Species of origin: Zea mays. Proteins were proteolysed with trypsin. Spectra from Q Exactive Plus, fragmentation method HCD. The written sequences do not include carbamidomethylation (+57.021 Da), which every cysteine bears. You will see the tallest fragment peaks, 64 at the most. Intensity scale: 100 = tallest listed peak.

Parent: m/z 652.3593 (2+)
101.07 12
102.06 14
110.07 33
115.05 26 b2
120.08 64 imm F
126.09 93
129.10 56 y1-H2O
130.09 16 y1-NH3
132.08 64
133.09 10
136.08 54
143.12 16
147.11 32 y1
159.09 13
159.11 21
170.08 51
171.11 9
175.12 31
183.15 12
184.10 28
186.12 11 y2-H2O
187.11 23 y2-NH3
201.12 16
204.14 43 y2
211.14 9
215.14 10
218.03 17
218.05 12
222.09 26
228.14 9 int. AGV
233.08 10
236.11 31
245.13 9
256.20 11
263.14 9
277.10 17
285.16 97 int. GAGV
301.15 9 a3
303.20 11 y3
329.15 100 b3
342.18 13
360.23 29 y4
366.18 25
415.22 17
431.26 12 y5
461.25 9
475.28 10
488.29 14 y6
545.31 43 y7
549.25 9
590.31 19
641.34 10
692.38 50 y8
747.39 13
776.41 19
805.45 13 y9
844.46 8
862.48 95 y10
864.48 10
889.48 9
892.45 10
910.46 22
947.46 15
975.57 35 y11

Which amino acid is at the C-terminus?
Lysine, K.

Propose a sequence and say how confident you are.
GGK(+86.00)IGLFGGAGVGK (confident, 99%)

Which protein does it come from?
ATP synthase subunit beta, chloroplastic (atpB, P00827), residues 165 to 178; the same sequence is also encoded elsewhere (other genes: 15).

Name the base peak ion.
The identity of the m/z 329.15 peak is b3: the first 3 residues (GGK), charge 1+.

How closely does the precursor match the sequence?
Error +8.3 ppm vs. calculated m/z 652.3539.

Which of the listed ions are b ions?
b2 and b3.